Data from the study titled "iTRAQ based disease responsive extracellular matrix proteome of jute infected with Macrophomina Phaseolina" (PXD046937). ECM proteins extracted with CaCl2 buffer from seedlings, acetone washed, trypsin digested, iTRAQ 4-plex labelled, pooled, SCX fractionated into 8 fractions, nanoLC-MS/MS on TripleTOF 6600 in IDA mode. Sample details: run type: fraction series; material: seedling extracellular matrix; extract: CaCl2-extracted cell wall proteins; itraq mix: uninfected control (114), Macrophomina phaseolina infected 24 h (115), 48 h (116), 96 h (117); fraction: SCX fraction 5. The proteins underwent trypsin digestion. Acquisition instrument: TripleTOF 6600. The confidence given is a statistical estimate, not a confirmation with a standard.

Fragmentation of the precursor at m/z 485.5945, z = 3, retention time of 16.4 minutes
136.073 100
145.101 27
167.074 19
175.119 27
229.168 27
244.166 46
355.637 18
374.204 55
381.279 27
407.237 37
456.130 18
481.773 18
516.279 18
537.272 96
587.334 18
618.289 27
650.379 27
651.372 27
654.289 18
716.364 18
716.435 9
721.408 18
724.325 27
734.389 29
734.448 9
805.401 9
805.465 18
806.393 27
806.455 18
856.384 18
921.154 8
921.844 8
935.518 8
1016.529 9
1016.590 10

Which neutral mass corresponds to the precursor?
Computed: 1453.762 Da. Method: (m/z − 1.00728) × 3.

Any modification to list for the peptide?
Yes. On the peptide: an iTRAQ 4-plex tag on the N-terminus.

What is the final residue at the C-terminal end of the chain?
R (arginine).

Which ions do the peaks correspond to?
y(1) (175.119), y(4) (374.204), y(5) (537.272), y(6) (650.379), y(7) (721.408), b(2) (407.237), b(5) (734.389), b(6) (805.401), y(10)-NH3++ (516.279), b(4)-H2O (587.334), b(5)-H2O (716.364), imm. Y (136.073)

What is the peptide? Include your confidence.
(itraq4)-VYPTEAIYGAAR, confident, 99%

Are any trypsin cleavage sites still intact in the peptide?
Missed cleavages: none.

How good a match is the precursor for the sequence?
m/z calculated: 485.5968. Resulting error: -4.8 ppm.